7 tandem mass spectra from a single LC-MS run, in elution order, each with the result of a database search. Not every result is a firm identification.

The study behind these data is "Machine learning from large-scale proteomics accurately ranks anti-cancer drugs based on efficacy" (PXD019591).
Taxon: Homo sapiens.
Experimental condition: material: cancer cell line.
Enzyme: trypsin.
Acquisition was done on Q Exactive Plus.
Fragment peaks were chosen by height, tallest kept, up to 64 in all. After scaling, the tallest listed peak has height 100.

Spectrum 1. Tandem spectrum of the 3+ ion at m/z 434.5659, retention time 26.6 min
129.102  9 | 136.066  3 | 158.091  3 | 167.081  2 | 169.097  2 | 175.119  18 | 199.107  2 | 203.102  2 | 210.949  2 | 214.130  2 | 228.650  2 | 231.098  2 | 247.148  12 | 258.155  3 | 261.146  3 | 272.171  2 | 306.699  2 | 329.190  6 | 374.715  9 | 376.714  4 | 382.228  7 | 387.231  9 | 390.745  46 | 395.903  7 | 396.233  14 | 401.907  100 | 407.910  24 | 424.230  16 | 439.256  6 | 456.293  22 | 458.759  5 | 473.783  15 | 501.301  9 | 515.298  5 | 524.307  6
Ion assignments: 175.12 -> y1, 456.29 -> y4, 228.65 -> y4^2+, 306.70 -> y5^2+, 390.75 -> y7^2+, 258.16 -> b2, 158.09 -> y1-NH3, 382.23 -> y7-NH3^2+, 473.78 -> y9-H3PO4^2+, 524.31 -> y10-H3PO4^2+, 424.23 -> b4-H3PO4, 261.15 -> b5-H3PO4^2+, 374.72 -> b7-H3PO4^2+, 458.76 -> b9-H3PO4^2+, 515.30 -> b10-H3PO4^2+, 401.91 -> p-H3PO4^3+, 169.10 -> int(PA), 199.11 -> int(TP), 396.23 -> int(ARPA)
Plausible peptides:
1) RTPS[Phospho]PARPALR, 0.99

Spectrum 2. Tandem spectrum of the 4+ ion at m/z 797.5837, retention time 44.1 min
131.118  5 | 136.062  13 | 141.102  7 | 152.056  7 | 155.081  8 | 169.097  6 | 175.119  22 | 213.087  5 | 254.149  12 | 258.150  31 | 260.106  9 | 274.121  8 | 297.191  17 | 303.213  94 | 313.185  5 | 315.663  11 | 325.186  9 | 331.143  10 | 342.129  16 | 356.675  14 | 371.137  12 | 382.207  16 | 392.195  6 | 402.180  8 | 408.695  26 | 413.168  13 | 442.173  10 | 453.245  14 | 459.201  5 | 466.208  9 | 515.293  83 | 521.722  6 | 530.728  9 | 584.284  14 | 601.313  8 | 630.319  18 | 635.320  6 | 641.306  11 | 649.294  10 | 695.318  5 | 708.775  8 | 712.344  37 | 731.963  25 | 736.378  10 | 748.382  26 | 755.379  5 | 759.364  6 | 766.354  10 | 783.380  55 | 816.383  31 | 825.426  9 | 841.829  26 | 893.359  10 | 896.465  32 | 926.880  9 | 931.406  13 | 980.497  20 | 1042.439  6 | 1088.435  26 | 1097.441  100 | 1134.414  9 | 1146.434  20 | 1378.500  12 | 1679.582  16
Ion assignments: 175.12 -> y1, 303.21 -> y2, 515.29 -> y4, 258.15 -> y4^2+, 630.32 -> y5, 315.66 -> y5^2+, 759.36 -> y6, 816.38 -> y7, 408.70 -> y7^2+, 931.41 -> y8, 466.21 -> y8^2+, 530.73 -> y9^2+, 1146.43 -> y20^2+, 169.10 -> b2, 325.19 -> b4, 453.25 -> b5, 584.28 -> b6, 712.34 -> b7, 783.38 -> b8, 896.47 -> b9, 1042.44 -> y9-H2O, 521.72 -> y9-H2O^2+, 708.78 -> y13-H3PO4^2+, 841.83 -> y15-H3PO4^2+, 926.88 -> y17-H3PO4^2+, 1097.44 -> y20-H3PO4^2+, 695.32 -> b7-NH3, 766.35 -> b8-NH3, 141.10 -> a2, 297.19 -> a4, 155.08 -> int(PG), 213.09 -> int(DP), 254.15 -> int(PGV), 260.11 -> int(QM), 313.19 -> int(QAI), 331.14 -> int(MQA), 342.13 -> int(PED), 382.21 -> int(PGVQ), 413.17 -> int(PEDA), 459.20 -> int(QMQA), 641.31 -> int(PGVQMQ), 649.29 -> int(PEDAVH)
Plausible peptides:
1) APGVQMQAIPEDAVHEDS[Phospho]GDEDGEDPDKR, 0.98

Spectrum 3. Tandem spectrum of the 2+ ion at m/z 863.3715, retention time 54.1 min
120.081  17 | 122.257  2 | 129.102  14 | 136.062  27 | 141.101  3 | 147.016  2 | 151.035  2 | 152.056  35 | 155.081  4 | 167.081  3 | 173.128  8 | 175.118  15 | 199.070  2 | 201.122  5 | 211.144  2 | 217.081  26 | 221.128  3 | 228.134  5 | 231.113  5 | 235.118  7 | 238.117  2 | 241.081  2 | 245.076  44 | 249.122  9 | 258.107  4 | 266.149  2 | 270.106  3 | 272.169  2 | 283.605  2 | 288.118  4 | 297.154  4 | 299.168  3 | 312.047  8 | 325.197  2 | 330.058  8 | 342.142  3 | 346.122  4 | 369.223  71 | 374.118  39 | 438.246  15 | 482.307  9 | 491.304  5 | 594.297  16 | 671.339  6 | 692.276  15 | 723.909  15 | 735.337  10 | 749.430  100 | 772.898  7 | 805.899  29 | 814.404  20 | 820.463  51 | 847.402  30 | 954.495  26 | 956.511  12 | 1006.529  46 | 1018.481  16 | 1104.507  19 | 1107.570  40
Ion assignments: 175.12 -> y1, 272.17 -> y2, 369.22 -> y3, 847.40 -> y7, 1104.51 -> y10, 245.08 -> b2, 374.12 -> b3, 438.25 -> y4-H3PO4, 749.43 -> y7-H3PO4, 820.46 -> y8-H3PO4, 1006.53 -> y10-H3PO4, 1107.57 -> y11-H3PO4, 217.08 -> a2, 346.12 -> a3, 221.13 -> int(FT-CO), 231.11 -> int(FT-H2O), 249.12 -> int(FT), 258.11 -> int(GEA), 270.11 -> int(TGE-H2O), 288.12 -> int(TGE), 120.08 -> F immonium
Plausible peptides:
1) DEEFTGEAPTLS[Phospho]PPR, 0.98

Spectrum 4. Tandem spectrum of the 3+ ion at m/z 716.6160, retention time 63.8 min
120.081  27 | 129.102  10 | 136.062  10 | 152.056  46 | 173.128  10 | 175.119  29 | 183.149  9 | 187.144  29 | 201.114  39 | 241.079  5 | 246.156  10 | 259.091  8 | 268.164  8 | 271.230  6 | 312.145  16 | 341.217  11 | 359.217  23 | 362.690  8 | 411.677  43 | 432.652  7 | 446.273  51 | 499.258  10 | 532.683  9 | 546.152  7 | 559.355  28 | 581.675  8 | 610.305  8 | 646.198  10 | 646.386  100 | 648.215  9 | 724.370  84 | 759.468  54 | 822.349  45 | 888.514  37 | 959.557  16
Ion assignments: 175.12 -> y1, 246.16 -> y2, 446.27 -> y4, 559.36 -> y5, 646.39 -> y6, 759.47 -> y7, 888.51 -> y8, 959.56 -> y9, 546.15 -> b9-H3PO4^2+, 581.68 -> b10-H3PO4^2+, 646.20 -> b11-H3PO4^2+, 259.09 -> int(EE)
Plausible peptides:
1) S[Phospho]RSGS[Phospho]ES[Phospho]EEAELSLSLAR, 0.25
2) S[Phospho]RS[Phospho]GSES[Phospho]EEAELSLSLAR, 0.20
3) SRS[Phospho]GS[Phospho]ES[Phospho]EEAELSLSLAR, 0.20
4) S[Phospho]RS[Phospho]GS[Phospho]ESEEAELSLSLAR, 0.20

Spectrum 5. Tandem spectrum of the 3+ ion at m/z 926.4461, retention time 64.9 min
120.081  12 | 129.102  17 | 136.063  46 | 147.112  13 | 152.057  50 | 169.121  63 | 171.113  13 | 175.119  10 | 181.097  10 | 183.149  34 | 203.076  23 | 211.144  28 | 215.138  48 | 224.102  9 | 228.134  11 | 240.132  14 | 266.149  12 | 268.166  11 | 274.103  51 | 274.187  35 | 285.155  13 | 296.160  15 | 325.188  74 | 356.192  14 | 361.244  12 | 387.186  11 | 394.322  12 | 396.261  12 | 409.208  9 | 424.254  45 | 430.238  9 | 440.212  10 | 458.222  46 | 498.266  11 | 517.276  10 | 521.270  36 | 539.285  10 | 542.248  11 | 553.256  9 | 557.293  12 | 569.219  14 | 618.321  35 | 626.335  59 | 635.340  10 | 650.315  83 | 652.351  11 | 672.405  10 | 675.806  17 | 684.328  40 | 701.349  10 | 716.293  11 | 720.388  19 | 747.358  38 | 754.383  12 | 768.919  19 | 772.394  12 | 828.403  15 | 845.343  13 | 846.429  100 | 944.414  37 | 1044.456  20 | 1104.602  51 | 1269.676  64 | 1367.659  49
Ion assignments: 175.12 -> y1, 274.19 -> y2, 716.29 -> y6, 845.34 -> y7, 944.41 -> y8, 1367.66 -> y12, 684.33 -> y12^2+, 274.10 -> b3, 387.19 -> b4, 458.22 -> b5, 557.29 -> b6, 1044.46 -> b10, 430.24 -> y4-H3PO4, 517.28 -> y5-H3PO4, 618.32 -> y6-H3PO4, 747.36 -> y7-H3PO4, 846.43 -> y8-H3PO4, 1269.68 -> y12-H3PO4, 635.34 -> y12-H3PO4^2+, 675.81 -> y12-NH3^2+, 768.92 -> y15-H3PO4^2+, 440.21 -> b5-H2O, 539.29 -> b6-H2O, 171.11 -> int(AV), 183.15 -> int(PL-CO), 211.14 -> int(PL), 228.13 -> int(QV), 268.17 -> int(VAP), 325.19 -> int(PLN), 424.25 -> int(VPLN)
Plausible peptides:
1) SDALAVEDDQVAPVPLNVVETSSS[Phospho]VR, 0.65
2) SDALAVEDDQVAPVPLNVVETSS[Phospho]SVR, 0.20
3) SDALAVEDDQVAPVPLNVVETS[Phospho]SSVR, 0.10

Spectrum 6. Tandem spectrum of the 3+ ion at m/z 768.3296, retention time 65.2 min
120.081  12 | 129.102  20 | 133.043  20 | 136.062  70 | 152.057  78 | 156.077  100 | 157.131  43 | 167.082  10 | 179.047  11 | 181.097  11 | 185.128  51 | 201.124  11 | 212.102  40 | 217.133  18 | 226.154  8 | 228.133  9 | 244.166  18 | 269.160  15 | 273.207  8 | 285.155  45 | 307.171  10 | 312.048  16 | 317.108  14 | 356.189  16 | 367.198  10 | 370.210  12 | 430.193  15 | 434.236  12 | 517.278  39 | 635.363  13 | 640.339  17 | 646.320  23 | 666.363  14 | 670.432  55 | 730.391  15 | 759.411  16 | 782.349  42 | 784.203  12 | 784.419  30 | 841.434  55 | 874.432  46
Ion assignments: 156.08 -> y1, 269.16 -> y2, 370.21 -> y3, 517.28 -> y4, 646.32 -> y5, 759.41 -> y6, 874.43 -> y7, 185.13 -> b2, 157.13 -> a2, 317.11 -> int(NSD), 430.19 -> int(INSD), 120.08 -> F immonium, 133.04 -> C(cam) immonium
Plausible peptides:
1) LAINSDLC[Carbamidomethyl]C[Carbamidomethyl]S[Phospho]SQDLEFTLH, 0.45
2) LAINSDLC[Carbamidomethyl]C[Carbamidomethyl]SS[Phospho]QDLEFTLH, 0.30
3) LAINS[Phospho]DLC[Carbamidomethyl]C[Carbamidomethyl]SSQDLEFTLH, 0.10

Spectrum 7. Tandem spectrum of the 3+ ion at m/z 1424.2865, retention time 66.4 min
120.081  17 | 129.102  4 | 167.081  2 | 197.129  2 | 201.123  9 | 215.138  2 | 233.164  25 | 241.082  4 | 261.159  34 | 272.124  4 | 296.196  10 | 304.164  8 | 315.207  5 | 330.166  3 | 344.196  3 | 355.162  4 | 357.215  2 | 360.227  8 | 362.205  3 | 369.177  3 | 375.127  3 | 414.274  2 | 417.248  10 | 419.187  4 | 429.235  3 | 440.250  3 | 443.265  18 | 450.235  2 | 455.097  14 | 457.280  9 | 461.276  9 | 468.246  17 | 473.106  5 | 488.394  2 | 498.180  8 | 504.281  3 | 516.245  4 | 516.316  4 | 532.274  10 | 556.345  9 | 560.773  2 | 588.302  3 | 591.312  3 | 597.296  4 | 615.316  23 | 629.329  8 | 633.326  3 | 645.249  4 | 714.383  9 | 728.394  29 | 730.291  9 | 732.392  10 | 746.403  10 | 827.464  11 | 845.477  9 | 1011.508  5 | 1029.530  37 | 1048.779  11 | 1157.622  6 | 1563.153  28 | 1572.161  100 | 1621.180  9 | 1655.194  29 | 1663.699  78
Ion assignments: 591.31 -> y6, 1029.53 -> y10, 1157.62 -> y11, 261.16 -> b2, 360.23 -> b3, 461.28 -> b4, 746.40 -> b7, 845.48 -> b8, 1621.18 -> b28^2+, 129.10 -> y1-H2O, 1011.51 -> y10-H2O, 443.27 -> b4-H2O, 556.35 -> b5-H2O, 728.39 -> b7-H2O, 827.46 -> b8-H2O, 1572.16 -> b28-H3PO4^2+, 233.16 -> a2, 197.13 -> int(VP), 201.12 -> int(VT), 215.14 -> int(TL), 272.12 -> int(DGV), 330.17 -> int(TLD), 369.18 -> int(DGVP), 429.24 -> int(VTLD), 120.08 -> F immonium
Plausible peptides:
1) FIVTLDGVPSPPGYMS[Phospho]DQEEDMC[Carbamidomethyl]FEGMKPVNQTAASNK selected as M+1, 0.35
2) FIVTLDGVPS[Phospho]PPGYMSDQEEDMC[Carbamidomethyl]FEGMKPVNQTAASNK selected as M+1, 0.15
3) FIVTLDGVPSPPGY[Phospho]MSDQEEDMC[Carbamidomethyl]FEGMKPVNQTAASNK selected as M+1, 0.10
4) anything else, 0.40